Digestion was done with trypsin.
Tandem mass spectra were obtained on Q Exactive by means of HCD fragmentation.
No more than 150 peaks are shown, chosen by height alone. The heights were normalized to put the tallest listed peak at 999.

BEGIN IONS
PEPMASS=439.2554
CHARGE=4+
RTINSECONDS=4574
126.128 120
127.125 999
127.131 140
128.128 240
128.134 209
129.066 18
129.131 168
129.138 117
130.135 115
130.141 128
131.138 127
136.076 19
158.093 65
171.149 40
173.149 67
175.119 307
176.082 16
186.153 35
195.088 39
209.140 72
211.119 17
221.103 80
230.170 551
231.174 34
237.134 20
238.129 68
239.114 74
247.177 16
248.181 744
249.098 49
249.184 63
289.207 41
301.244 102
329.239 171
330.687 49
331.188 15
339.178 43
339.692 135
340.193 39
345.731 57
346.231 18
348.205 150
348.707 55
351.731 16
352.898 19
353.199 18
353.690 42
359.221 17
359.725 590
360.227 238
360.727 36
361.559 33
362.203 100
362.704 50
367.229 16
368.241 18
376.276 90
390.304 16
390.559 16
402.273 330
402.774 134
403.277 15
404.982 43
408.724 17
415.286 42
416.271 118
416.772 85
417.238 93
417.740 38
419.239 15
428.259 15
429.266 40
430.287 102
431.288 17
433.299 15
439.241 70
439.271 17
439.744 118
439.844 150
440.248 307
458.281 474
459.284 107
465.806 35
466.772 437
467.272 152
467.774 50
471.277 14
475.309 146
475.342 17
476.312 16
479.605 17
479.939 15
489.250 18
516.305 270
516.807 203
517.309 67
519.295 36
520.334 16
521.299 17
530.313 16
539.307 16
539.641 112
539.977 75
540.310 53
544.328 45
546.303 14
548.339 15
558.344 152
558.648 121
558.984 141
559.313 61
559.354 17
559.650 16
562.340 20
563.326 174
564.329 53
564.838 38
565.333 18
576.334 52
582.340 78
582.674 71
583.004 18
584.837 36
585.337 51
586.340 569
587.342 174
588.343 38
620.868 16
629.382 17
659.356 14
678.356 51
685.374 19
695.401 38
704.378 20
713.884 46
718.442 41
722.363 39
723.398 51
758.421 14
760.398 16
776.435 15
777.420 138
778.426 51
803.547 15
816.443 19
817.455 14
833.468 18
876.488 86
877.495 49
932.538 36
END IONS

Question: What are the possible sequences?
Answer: [+229.1629]-VEQHVVDGK[+229.1629]ER
How sure: 0.99

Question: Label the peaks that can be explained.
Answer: {"175.119": "y1", "718.442": "y4", "359.725": "y4++", "833.468": "y5", "417.238": "y5++", "932.538": "y6", "466.772": "y6++", "516.305": "y7++", "584.837": "y8++", "329.239": "b1", "458.281": "b2", "586.340": "b3", "723.398": "b4", "362.203": "b4++", "158.093": "y1-NH3", "816.443": "y5-NH3", "408.724": "y5-NH3++", "704.378": "y10-H2O++", "353.199": "b4-H2O++", "353.690": "b4-NH3++", "301.244": "a1", "430.287": "a2", "558.344": "a3", "695.401": "a4", "585.337": "precursor+++", "209.140": "int. HV-CO", "237.134": "int. HV", "415.286": "int. GK[+229.1629]", "530.313": "int. DGK[+229.1629]", "544.328": "int. GK[+229.1629]E", "629.382": "int. VDGK[+229.1629]", "659.356": "int. DGK[+229.1629]E", "230.170": "intact tag", "126.128": "reporter", "127.125": "reporter", "127.131": "reporter", "128.128": "reporter", "128.134": "reporter", "129.131": "reporter", "129.138": "reporter", "130.135": "reporter", "130.141": "reporter", "131.138": "reporter", "231.174": "intact tag 13C", "360.227": "y4++ 13C", "360.727": "y4++ 13C2", "362.704": "b4++ 13C", "417.740": "y5++ 13C", "431.288": "a2 13C", "459.284": "b2 13C", "467.272": "y6++ 13C", "467.774": "y6++ 13C2", "516.807": "y7++ 13C", "517.309": "y7++ 13C2", "587.342": "b3 13C", "588.343": "b3 13C2"}

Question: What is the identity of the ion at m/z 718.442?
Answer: Assignment for m/z 718.442: y4, i.e. the last 4 residues (GKER), charge 1+.

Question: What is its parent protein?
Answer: RNA-splicing ligase RtcB homolog (RTCB, Q9Y3I0), residues 358 to 368.